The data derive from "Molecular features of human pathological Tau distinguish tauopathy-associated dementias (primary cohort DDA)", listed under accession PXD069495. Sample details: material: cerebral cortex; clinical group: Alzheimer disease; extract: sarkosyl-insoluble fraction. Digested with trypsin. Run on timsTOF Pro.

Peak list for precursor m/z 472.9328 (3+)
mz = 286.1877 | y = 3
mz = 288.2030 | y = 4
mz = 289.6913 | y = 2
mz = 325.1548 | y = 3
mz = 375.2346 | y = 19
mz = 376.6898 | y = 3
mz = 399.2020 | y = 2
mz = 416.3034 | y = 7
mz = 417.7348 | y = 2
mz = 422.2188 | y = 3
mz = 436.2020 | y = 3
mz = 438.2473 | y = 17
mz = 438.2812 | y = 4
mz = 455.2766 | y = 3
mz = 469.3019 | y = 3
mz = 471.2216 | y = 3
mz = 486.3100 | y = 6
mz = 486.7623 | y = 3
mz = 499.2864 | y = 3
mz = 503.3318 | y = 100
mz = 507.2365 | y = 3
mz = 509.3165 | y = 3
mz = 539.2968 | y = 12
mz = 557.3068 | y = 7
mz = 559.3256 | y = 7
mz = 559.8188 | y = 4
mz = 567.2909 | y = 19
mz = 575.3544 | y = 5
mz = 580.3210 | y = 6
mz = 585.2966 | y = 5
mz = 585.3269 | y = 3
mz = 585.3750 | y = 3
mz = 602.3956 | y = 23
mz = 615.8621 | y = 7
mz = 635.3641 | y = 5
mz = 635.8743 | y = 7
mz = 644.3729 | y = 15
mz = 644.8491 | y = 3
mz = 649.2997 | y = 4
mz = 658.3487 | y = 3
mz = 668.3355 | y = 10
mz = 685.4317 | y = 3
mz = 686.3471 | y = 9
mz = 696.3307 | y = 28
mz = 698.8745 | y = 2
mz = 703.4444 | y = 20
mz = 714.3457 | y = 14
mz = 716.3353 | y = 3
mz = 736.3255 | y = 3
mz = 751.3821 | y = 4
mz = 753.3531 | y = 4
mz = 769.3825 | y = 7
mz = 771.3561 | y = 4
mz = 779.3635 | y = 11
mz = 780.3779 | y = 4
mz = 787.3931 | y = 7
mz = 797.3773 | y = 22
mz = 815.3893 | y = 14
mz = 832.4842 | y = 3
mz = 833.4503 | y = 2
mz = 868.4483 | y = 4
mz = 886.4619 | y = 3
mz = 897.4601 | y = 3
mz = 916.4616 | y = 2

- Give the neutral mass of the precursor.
  Evaluating 3 × (m/z − 1.00728) gives 1415.777 Da.

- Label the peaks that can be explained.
  y4 = 503.3318 | b6-H2O = 696.3307 | y5 = 602.3956 | b7-H2O = 797.3773 | y6 = 703.4444 | b5-H2O = 567.2909 | b4-H2O = 438.2473 | y11(2+) = 644.3729 | b6 = 714.3457 | b7 = 815.3893 | a6 = 686.3471 | y3 = 416.3034 | a7 = 787.3931 | a5 = 557.3068 | y9(2+) = 559.3256 | y10(2+) = 615.8621 | y4-NH3 = 486.3100 | b5 = 585.2966 | y11-H2O(2+) = 635.3641 | y6-H2O = 685.4317 | y2-NH3 = 286.1877 | y5-NH3 = 585.3750 | y7 = 832.4842

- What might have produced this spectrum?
  EGIREETVSLRK
Confidence in the match: 99%
Other contenders: -

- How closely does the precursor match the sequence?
  Error in ppm: +2.3 (calculated m/z 472.9317).

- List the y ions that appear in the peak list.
  y3, y4, y5, y6, y7, y9, y10 and y11.

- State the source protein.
  Proteasome subunit beta type-1 (PSMB1, P20618), residues 229 to 240.